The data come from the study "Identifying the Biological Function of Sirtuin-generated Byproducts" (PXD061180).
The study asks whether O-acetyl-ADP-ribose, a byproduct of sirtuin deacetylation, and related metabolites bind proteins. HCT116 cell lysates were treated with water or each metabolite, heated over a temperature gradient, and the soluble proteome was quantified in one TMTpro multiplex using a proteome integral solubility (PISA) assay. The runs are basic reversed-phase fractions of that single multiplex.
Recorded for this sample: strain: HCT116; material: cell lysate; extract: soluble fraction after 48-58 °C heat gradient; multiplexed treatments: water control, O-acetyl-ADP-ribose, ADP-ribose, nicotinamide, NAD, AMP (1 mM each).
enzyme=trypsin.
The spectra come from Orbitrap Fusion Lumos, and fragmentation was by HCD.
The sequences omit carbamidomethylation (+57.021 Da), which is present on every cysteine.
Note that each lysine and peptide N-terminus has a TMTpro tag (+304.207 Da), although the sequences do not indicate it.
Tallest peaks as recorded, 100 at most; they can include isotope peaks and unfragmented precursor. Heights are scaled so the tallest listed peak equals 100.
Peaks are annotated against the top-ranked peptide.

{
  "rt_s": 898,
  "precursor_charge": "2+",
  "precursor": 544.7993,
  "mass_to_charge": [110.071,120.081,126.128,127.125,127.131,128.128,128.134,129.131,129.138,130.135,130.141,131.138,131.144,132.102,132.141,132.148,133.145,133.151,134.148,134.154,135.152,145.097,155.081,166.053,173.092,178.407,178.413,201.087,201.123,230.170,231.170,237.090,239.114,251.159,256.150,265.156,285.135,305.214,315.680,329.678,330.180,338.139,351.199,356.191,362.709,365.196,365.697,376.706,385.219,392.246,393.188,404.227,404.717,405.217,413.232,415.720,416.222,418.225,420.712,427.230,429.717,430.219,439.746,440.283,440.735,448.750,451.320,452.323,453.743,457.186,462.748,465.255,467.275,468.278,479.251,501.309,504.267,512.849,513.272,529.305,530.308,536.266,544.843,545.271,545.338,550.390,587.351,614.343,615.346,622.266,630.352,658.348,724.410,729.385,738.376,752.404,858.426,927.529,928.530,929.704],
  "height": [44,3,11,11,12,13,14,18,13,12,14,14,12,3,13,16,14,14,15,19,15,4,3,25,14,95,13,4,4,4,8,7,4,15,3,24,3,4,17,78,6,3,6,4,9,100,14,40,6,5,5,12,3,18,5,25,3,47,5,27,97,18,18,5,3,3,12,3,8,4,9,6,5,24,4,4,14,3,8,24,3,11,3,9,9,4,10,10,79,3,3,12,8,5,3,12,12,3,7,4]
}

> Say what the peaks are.
110.071 is imm(H); 126.128 is reporter ion; 127.125 is reporter ion; 127.131 is reporter ion; 128.128 is reporter ion; 128.134 is reporter ion; 129.131 is reporter ion; 129.138 is reporter ion; 130.135 is reporter ion; 130.141 is reporter ion; 131.138 is reporter ion; 131.144 is reporter ion; 132.141 is reporter ion; 132.148 is reporter ion; 133.145 is reporter ion; 133.151 is reporter ion; 134.148 is reporter ion; 134.154 is reporter ion; 135.152 is reporter ion; 231.170 is y2; 305.214 is whole tag; 356.191 is b4-H2O²⁺; 365.196 is b4²⁺; 365.697 is b4²⁺ iso1; 392.246 is b1; 420.712 is b5-H2O²⁺; 429.717 is b5²⁺; 430.219 is b5²⁺ iso1; 479.251 is b6²⁺; 501.309 is a2; 529.305 is b2; 530.308 is b2 iso1; 630.352 is a3; 658.348 is b3; 729.385 is b4; 858.426 is b5

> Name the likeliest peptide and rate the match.
1. SHEAEVL, 0.90

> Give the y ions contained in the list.
y2.

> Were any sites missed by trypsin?
The peptide contains none.

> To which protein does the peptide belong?
Stathmin (STMN1, P16949), residues 63 to 69.